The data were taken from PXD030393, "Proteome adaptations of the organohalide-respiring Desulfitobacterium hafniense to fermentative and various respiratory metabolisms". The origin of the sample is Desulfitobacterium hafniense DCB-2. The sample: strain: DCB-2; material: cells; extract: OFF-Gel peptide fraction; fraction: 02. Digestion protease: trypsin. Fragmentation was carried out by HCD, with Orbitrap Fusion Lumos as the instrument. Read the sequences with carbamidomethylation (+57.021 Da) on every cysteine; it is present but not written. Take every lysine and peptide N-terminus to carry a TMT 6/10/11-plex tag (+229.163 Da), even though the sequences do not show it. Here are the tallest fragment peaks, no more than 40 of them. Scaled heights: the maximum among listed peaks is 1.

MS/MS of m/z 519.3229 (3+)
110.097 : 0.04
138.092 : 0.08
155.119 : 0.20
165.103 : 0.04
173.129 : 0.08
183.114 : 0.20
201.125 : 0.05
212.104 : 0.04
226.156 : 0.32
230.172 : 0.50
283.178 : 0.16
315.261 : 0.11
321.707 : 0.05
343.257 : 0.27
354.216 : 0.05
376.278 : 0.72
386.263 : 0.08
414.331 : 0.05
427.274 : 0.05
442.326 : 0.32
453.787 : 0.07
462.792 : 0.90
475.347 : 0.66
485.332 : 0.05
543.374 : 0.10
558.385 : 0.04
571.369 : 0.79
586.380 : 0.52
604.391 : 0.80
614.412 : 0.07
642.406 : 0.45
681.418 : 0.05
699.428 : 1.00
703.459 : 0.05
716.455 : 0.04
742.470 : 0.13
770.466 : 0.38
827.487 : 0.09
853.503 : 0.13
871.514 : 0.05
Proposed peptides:
1. LVEAGAT[Dehydrated]VEVK (confidence 85%)
2. other (confidence 15%)
Formula: C65[13C]8H124N14[15N]2O20
Calculated mass: 1554.9387 Da
Intensity explained: 78%
Backbone bonds with an ion: 10 of 10
Source protein: Large ribosomal subunit protein bL12 (rplL, B8G1V3)
Protein positions: 114-124
Organism: Desulfitobacterium hafniense
Observed mass: 1554.947 Da
Assignments:
110.097 : 0.04 (?)
138.092 : 0.08 (?)
155.119 : 0.20 (int(T[Dehydrated]V-CO))
165.103 : 0.04 (int(T[Dehydrated]V-H2O))
173.129 : 0.08 (?)
183.114 : 0.20 (int(T[Dehydrated]V))
201.125 : 0.05 (?)
212.104 : 0.04 (int(GAT[Dehydrated]))
226.156 : 0.32 (?)
230.172 : 0.50 (whole tag)
283.178 : 0.16 (?)
315.261 : 0.11 (a1)
321.707 : 0.05 (?)
343.257 : 0.27 (b1)
354.216 : 0.05 (?)
376.278 : 0.72 (y1)
386.263 : 0.08 (?)
414.331 : 0.05 (a2)
427.274 : 0.05 (?)
442.326 : 0.32 (b2)
453.787 : 0.07 (?)
462.792 : 0.90 (?)
475.347 : 0.66 (y2)
485.332 : 0.05 (?)
543.374 : 0.10 (a3)
558.385 : 0.04 (?)
571.369 : 0.79 (b3)
586.380 : 0.52 (y3-H2O)
604.391 : 0.80 (y3)
614.412 : 0.07 (a4)
642.406 : 0.45 (b4)
681.418 : 0.05 (b5-H2O)
699.428 : 1.00 (b5)
703.459 : 0.05 (y4)
716.455 : 0.04 (?)
742.470 : 0.13 (a6)
770.466 : 0.38 (b6)
827.487 : 0.09 (?)
853.503 : 0.13 (b7)
871.514 : 0.05 (?)